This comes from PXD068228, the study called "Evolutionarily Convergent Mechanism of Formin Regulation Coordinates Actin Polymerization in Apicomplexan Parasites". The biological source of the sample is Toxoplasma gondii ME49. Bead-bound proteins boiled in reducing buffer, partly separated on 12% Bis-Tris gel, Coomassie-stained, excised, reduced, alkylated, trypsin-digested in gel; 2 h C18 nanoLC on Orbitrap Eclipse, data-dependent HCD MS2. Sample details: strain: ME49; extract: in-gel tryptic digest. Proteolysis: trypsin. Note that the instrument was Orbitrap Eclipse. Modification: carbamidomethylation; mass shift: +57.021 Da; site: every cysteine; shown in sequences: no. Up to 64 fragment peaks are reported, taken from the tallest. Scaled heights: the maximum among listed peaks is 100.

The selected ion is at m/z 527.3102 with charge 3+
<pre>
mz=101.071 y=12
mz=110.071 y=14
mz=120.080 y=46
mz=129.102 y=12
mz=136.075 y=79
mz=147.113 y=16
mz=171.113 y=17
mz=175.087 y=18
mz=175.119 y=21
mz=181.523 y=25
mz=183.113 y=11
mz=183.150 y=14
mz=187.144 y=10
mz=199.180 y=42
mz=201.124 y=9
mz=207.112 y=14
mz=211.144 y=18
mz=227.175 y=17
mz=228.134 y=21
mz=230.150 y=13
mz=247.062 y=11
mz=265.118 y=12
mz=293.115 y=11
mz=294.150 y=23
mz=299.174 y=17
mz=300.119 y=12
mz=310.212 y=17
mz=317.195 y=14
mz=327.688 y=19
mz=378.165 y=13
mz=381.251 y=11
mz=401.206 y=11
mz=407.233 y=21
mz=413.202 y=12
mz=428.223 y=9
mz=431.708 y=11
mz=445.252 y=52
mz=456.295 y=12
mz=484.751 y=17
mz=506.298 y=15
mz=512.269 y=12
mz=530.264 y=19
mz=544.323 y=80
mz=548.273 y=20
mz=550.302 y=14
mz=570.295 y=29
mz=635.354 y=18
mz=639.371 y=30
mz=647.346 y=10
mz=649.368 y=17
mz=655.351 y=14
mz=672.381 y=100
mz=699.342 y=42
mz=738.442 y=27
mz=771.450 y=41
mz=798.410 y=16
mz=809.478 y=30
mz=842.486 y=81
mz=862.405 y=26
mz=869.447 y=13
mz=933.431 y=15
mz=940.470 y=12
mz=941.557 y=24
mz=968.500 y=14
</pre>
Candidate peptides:
* LLSDPLVAVQVQAAR (0.99)
Monoisotopic mass: 1578.9093 Da
Ion assignments: immonium Q 101.071, internal-VA 171.113, y1 175.119, internal-LS-H2O 183.113, internal-PL-CO 183.150, a2 199.180, internal-LS 201.124, internal-PL 211.144, b2 227.175, internal-VQ 228.134, internal-AVQ 299.174, internal-SDP 300.119, internal-PLV 310.212, y3 317.195, internal-PLVA 381.251, internal-LSDP 413.202, y4-NH3 428.223, y4 445.252, y5 544.323, b6 639.371, y6-NH3 655.351, y6 672.381, b7 738.442, y7 771.450, b8 809.478, y8 842.486, y9 941.557
Likely also present: FTEVAVAYEYLM[+15.9949]K (3+, m/z 527.26): y1 147.113, y2 294.150, b3 378.165, y3 407.233, b5 548.273, y4 570.295, b6 647.346, y5 699.342, y6 862.405